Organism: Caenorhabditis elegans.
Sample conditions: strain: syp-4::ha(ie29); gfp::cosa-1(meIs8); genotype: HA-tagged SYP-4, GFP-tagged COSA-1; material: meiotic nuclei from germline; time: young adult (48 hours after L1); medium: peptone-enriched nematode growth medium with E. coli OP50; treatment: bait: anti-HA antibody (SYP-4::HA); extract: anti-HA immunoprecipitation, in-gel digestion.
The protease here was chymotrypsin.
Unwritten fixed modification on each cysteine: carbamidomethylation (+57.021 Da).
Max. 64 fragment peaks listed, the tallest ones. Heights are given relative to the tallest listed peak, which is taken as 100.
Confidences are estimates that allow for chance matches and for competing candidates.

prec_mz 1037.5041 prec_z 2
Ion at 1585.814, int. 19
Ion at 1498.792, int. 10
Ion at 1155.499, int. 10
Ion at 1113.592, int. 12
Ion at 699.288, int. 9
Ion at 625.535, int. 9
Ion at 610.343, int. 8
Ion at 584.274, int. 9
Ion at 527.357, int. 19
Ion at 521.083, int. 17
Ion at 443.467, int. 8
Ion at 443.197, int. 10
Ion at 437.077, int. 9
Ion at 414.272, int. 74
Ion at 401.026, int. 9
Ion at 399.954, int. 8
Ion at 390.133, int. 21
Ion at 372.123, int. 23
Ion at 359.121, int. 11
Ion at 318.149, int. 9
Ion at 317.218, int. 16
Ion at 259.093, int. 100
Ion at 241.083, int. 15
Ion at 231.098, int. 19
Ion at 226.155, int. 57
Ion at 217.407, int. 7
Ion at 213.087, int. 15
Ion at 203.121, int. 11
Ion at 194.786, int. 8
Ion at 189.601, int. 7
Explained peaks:
y3	317.218
y4	414.272
y5	527.357
y10	1113.592
y15	1498.792
y16	1585.814
b2	259.093
b3	390.133
b2-H2O	241.083
b3-H2O	372.123
a2	231.098
internal-PK	226.155
internal-MVS	318.149
internal-DEN	359.121
Top candidate: EEMVSGTGGLDENVELPKGL [90%]
Modified residues: none
Elemental formula: C87H144N22O34S
Mass error: +0.0 ppm
Share of listed intensity explained: 73%
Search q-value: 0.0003
Protein: AFG3-like protein spg-7 (spg-7, Q9N3T5)
Position in protein: 742-761
Organism: Caenorhabditis elegans
Order taken from the database: G6-L10, D11-E15, K18-L20